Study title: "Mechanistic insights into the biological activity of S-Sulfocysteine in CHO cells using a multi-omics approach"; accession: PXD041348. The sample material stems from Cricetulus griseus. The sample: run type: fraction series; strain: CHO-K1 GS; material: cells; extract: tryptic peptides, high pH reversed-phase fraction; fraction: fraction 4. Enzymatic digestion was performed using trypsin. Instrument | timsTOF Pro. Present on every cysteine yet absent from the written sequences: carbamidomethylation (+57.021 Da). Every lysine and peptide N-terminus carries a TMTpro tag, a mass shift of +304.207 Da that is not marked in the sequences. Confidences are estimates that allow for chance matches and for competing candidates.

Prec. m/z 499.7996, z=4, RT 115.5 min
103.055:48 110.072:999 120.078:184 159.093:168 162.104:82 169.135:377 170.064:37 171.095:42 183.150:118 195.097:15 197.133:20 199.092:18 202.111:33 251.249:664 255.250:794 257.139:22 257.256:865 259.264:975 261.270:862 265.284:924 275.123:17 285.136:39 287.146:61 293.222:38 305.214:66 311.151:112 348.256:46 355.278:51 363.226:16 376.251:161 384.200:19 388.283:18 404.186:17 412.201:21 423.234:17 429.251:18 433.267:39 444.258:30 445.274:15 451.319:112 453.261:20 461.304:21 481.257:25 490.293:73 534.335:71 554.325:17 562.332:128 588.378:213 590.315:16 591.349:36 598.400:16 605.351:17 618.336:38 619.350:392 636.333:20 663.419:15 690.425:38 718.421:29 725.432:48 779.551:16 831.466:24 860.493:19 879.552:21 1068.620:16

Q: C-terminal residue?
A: K, lysine.

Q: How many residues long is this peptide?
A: 12 residues long.

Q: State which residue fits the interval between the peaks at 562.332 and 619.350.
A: The spacing comes out at 57.018. That corresponds to glycine (G), residue mass 57.021.

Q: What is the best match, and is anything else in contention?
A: AWGVPIPVFHHK (confidence 0.99)

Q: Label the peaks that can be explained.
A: y1 at 451.319, y2 at 588.378, y3 at 725.432, y3²⁺ at 363.226, y6 at 1068.620, y7²⁺ at 591.349, b1 at 376.251, b2 at 562.332, b3 at 619.350, b4 at 718.421, a1 at 348.256, a2 at 534.335, a4 at 690.425, VFH internal at 384.200, PVFH internal at 481.257, imm H at 110.072, imm F at 120.078, imm W at 159.093, whole tag at 305.214